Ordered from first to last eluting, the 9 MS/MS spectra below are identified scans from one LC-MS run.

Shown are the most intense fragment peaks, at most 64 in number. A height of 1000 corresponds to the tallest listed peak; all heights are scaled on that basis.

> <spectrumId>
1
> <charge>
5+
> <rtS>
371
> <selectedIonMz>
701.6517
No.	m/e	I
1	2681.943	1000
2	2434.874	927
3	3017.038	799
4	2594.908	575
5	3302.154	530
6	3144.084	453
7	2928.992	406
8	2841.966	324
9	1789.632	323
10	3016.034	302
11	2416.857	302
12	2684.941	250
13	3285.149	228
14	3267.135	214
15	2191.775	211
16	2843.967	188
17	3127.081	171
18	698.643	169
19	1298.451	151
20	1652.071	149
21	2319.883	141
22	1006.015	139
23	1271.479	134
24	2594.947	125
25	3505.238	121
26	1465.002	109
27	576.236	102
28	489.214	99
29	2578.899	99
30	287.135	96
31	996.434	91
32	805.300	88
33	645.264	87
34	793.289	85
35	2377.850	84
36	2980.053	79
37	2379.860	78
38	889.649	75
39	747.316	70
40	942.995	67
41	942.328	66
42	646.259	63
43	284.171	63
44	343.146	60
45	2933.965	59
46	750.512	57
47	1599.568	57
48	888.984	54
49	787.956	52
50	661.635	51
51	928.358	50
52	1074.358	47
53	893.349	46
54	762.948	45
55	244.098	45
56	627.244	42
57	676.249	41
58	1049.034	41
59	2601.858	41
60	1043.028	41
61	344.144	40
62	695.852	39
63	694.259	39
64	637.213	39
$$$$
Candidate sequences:
  AMSAQSSC(+57.02)SC(+57.02)GGQC(+57.02)DKENC(+57.02)DC(+57.02)DGKC(+57.02)DHDHK - fairly confident, 90%
Explained intensity: 71% | Protein match: YlbF family regulator (Amuc_1588, B2ULM1) | Residues: 131-160 | Precursor neutral mass: 3503.222 Da | Order not shown by the fragments: A1-M2, S3-A4, G12-K16, E17-D20, C21-D22, G23-D28, H29-K30
Matched peaks: 284.171 = y2, 287.135 = int. SAQ, 343.146 = b4-H2O, 489.214 = b5, 576.236 = b6, 627.244 = y10-H2O++, 645.264 = b7-H2O, 793.289 = y19+++, 805.300 = b8-H2O, 996.434 = y8, 1006.015 = y25+++, 1074.358 = b28+++, 1271.479 = y10, 1465.002 = y24++, 1599.568 = y27-NH3++, 1789.632 = y14, 2377.850 = y19, 2416.857 = y20-H2O, 2434.874 = y20, 2594.908 = y21, 2681.943 = y22, 2841.966 = y23, 2928.992 = y24, 3016.034 = y25, 3017.038 = y25 iso1, 3127.081 = y26-NH3, 3144.084 = y26, 3285.149 = y28-NH3, 3302.154 = y28

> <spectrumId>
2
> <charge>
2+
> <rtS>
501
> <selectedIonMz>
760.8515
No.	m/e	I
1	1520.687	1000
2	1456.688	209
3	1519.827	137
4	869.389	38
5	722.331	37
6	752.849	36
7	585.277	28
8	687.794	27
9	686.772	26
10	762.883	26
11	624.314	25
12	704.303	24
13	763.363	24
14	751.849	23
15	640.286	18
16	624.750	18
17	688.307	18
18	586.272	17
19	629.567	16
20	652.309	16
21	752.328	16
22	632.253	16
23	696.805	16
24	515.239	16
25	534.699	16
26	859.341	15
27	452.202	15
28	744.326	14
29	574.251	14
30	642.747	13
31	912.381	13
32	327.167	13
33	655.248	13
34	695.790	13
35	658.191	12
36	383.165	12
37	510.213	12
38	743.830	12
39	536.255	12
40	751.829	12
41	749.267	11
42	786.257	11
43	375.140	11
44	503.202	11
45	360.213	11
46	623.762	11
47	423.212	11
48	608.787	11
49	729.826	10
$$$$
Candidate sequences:
  LQSADHFHYM(+15.99)QK - fairly confident, 90%
Explained intensity: 59% | Protein match: Glycoside hydrolase family 57 (Amuc_1868, B2UN71) | Residues: 340-351 | Precursor neutral mass: 1519.688 Da | Order not shown by the fragments: S3-D5, Y9-M10
Matched peaks: 515.239 = b5, 585.277 = y4, 623.762 = b10++, 640.286 = y10++, 652.309 = b6, 687.794 = b11++, 695.790 = y11-NH3++, 704.303 = y11++, 722.331 = y5, 751.849 = parent-H2O++, 752.328 = parent-NH3++, 869.389 = y6, 1520.687 = parent

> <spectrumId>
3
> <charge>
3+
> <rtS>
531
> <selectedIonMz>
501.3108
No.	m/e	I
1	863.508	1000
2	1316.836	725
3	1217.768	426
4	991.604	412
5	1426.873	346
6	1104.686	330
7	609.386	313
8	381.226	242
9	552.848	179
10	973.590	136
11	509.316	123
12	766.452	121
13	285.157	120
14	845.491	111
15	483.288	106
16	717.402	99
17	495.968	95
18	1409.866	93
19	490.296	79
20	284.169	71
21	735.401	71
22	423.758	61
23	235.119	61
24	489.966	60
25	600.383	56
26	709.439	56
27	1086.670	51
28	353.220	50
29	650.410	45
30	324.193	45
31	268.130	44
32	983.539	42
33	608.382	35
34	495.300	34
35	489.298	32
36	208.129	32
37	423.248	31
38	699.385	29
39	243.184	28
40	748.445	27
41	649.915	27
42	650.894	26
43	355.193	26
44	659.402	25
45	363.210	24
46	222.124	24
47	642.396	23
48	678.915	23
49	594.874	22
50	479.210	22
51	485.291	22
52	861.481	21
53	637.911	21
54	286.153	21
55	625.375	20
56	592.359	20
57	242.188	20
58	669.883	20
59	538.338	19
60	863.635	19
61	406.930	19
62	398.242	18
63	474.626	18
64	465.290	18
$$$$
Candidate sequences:
  GQVIIKPGTVKPHK - confident, 99%
Explained intensity: 81% | Protein match: Elongation factor Tu (tuf, B2UQY9) | Residues: 290-303 | Precursor neutral mass: 1500.911 Da | Order not shown by the fragments: G1-Q2, H13-K14
Matched peaks: 235.119 = int. PH, 242.188 = int. IK, 268.130 = b3-NH3, 284.169 = y2, 285.157 = b3, 363.210 = y3-H2O, 381.226 = y3, 398.242 = b4, 423.248 = y8-H2O++, 483.288 = int. PGTVK, 495.300 = parent-H2O+++, 509.316 = y4, 552.848 = y10++, 600.383 = y11-H2O++, 608.382 = y5, 609.386 = y11++, 649.915 = y12-H2O++, 650.410 = y12-NH3++, 709.439 = y6, 748.445 = y7-H2O, 766.452 = y7, 845.491 = y8-H2O, 863.508 = y8, 973.590 = y9-H2O, 991.604 = y9, 1086.670 = y10-H2O, 1104.686 = y10, 1217.768 = y11, 1316.836 = y12, 1426.873 = y13-H2O

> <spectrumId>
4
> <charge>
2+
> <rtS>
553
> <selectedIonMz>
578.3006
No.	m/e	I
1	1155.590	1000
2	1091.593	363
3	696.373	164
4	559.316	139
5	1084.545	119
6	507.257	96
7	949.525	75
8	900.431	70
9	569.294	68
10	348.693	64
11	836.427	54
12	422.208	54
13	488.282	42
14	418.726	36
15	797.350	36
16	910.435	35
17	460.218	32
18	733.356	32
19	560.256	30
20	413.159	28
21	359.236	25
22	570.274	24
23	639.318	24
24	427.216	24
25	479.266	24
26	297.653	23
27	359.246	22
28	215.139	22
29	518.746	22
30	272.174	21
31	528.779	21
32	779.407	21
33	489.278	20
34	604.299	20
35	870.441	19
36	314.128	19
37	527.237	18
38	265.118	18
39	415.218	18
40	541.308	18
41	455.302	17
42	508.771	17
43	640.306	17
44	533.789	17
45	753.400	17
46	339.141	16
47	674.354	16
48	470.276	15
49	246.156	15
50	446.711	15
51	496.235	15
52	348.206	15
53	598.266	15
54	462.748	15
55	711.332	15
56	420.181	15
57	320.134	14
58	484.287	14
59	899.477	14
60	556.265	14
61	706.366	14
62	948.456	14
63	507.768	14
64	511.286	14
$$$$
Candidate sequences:
  AALGM(+15.99)HAELAR - confident, 99%
Explained intensity: 65% | Protein match: Succinate CoA transferase (Amuc_0206, B2UMA1) | Residues: 475-485 | Precursor neutral mass: 1154.587 Da | Order not shown by the fragments: A10-R11
Matched peaks: 246.156 = y2, 348.693 = y6++, 359.236 = y3, 413.159 = int. GM(+15.99)HA, 422.208 = y7++, 446.711 = b9-H2O++, 460.218 = b5, 470.276 = y4-H2O, 488.282 = y4, 507.257 = y9++, 541.308 = y5-H2O, 559.316 = y5, 569.294 = parent-H2O++, 696.373 = y6, 733.356 = b8-CH4SO, 779.407 = y7-CH4SO, 797.350 = b8, 836.427 = y8-CH4SO, 900.431 = y8, 910.435 = b9, 1084.545 = y10, 1155.590 = parent

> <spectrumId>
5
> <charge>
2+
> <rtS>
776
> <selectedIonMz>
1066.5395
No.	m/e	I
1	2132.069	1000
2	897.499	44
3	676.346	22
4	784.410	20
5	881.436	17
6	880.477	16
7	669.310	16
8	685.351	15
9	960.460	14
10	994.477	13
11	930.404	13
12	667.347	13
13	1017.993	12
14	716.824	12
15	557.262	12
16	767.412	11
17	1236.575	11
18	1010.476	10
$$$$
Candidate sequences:
  VLNDDKVLPEEGFGTHPHK - fairly confident, 90%
Explained intensity: 91% | Protein match: Pirin domain protein (Amuc_1827, B2UN34) | Residues: 43-61 | Precursor neutral mass: 2131.064 Da | Order not shown by the fragments: V1-L2, N3-D5, P9-F13, G14-K19
Matched peaks: 557.262 = b5, 667.347 = b6-H2O, 676.346 = y6, 685.351 = b6, 784.410 = b7, 880.477 = b8-NH3, 897.499 = b8, 960.460 = y17++, 2132.069 = parent

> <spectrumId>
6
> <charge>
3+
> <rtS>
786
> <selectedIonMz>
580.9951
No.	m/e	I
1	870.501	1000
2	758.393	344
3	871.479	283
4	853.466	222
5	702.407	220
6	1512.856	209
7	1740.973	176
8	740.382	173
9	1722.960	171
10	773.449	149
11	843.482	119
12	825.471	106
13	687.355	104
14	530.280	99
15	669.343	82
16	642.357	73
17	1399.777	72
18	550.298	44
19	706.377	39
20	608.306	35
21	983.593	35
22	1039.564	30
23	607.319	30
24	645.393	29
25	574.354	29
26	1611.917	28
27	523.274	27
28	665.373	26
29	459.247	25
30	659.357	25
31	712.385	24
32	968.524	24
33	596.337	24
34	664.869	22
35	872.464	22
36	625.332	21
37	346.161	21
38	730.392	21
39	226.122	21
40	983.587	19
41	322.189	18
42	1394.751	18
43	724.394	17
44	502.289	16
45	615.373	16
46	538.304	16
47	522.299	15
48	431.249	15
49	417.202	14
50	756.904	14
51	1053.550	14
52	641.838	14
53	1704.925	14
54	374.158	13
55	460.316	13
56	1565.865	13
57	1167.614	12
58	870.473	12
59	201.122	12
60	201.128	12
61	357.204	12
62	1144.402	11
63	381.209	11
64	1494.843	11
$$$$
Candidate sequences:
  EVLAHHAIPAGANLTVK - confident, 99%
Explained intensity: 79% | Protein match: DNA-directed RNA polymerase subunit beta' (rpoC, B2UQY1) | Residues: 1084-1100 | Precursor neutral mass: 1739.963 Da | Order not shown by the fragments: T15-K17
Matched peaks: 201.122 = a2, 322.189 = int. LAH, 346.161 = int. AHH, 459.247 = int. LAHH, 460.316 = y4, 522.299 = a5, 550.298 = b5, 574.354 = y5, 596.337 = y12++, 645.393 = y6, 659.357 = a6, 664.869 = y13++, 665.373 = y13++ iso1, 669.343 = b6-H2O, 687.355 = b6, 702.407 = y7, 730.392 = a7, 740.382 = b7-H2O, 758.393 = b7, 773.449 = y8, 843.482 = a8, 853.466 = b8-H2O, 870.501 = y9, 871.479 = b8, 968.524 = b9, 983.587 = y10, 1039.564 = b10, 1167.614 = b12, 1394.751 = b14, 1399.777 = y14, 1494.843 = y15-H2O, 1512.856 = y15, 1611.917 = y16, 1740.973 = parent

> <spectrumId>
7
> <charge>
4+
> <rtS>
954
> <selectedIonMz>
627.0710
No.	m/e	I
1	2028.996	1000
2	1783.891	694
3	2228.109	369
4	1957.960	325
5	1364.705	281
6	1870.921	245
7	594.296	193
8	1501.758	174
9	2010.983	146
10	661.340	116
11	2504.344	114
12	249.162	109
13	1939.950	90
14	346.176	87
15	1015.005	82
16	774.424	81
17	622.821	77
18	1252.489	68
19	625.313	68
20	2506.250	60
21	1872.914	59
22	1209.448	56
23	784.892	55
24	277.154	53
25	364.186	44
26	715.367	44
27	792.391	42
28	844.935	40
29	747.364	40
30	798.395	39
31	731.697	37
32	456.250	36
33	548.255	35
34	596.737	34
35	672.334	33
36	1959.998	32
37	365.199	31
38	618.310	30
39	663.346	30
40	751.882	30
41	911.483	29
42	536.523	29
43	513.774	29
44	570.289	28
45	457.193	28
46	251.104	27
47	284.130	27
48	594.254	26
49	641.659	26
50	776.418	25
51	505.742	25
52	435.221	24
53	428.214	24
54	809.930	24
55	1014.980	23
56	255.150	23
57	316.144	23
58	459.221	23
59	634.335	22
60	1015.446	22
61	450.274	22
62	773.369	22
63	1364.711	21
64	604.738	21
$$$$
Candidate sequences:
  LYSIASSPNAHPEQVHLC(+57.02)VGAVR - confident, 99%
Explained intensity: 60% | Protein match: assimilatory sulfite reductase (NADPH) (Amuc_0631, B2UPJ1) | Residues: 165-187 | Precursor neutral mass: 2504.255 Da | Order not shown by the fragments: L1-Y2, P8-A10, E13-V15, C18-R23
Matched peaks: 249.162 = a2, 251.104 = int. YS, 277.154 = b2, 346.176 = b3-H2O, 364.186 = b3, 435.221 = int. YSIA, 456.250 = y8++, 622.821 = parent-NH3++++, 634.335 = y11++, 661.340 = y6, 774.424 = y7, 911.483 = y8, 1015.005 = y19++, 1364.711 = y12, 1501.758 = y13, 1783.891 = y16, 1870.921 = y17, 1939.950 = y18-H2O, 1957.960 = y18, 2010.983 = y19-H2O, 2028.996 = y19

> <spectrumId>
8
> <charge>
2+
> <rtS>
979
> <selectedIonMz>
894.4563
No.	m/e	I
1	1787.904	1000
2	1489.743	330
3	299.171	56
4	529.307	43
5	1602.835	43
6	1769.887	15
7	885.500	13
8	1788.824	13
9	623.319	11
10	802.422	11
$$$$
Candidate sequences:
  NAIPFDTGSPMKPSGIR - fairly confident, 90%
Explained intensity: 97% | Protein match: Serine hydroxymethyltransferase (glyA, B2UM06) | Residues: 490-506 | Precursor neutral mass: 1786.898 Da | Order not shown by the fragments: N1-A2, P4-F5, D6-S9, P10-K12, P13-R17
Matched peaks: 299.171 = b3, 529.307 = y5, 623.319 = y12++, 885.500 = y8, 1489.743 = y14, 1602.835 = y15, 1787.904 = parent

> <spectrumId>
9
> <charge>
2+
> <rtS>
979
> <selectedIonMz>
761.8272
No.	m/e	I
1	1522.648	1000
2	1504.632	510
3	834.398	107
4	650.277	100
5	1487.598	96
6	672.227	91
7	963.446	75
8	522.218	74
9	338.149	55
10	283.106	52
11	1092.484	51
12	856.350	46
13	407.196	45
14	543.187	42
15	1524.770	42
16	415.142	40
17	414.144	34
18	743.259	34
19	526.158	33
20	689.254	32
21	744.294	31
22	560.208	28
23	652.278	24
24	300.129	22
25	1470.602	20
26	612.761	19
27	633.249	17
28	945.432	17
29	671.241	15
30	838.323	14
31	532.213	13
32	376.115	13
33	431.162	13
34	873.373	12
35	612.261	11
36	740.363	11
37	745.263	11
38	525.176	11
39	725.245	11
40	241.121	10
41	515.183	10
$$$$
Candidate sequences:
  QGNMEEALQDMEK - confident, 99%
Explained intensity: 67% | Protein match: Redoxin domain protein (Amuc_0260, B2UMF4) | Residues: 337-349 | Precursor neutral mass: 1521.640 Da | Order not shown by the fragments: Q1-N3, A7-L8, M11-K13
Matched peaks: 283.106 = b3-NH3, 300.129 = b3, 376.115 = int. DME, 407.196 = y3, 414.144 = b4-NH3, 431.162 = b4, 522.218 = y4, 532.213 = a5, 543.187 = b5-NH3, 560.208 = b5, 612.261 = y10++, 633.249 = y5-NH3, 650.277 = y5, 671.241 = b6-H2O, 672.227 = b6-NH3, 689.254 = b6, 743.259 = b7-NH3, 834.398 = y7, 856.350 = b8-NH3, 873.373 = b8, 945.432 = y8-H2O, 963.446 = y8, 1092.484 = y9, 1522.648 = parent

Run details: In terms of species, the sample is from Akkermansia muciniphila ATCC BAA-835. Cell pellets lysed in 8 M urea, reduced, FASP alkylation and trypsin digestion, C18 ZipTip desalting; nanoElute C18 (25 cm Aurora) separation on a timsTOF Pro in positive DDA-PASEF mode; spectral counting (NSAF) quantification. The protein sample was treated with trypsin for digestion. Measurements were performed with timsTOF Pro as the instrument.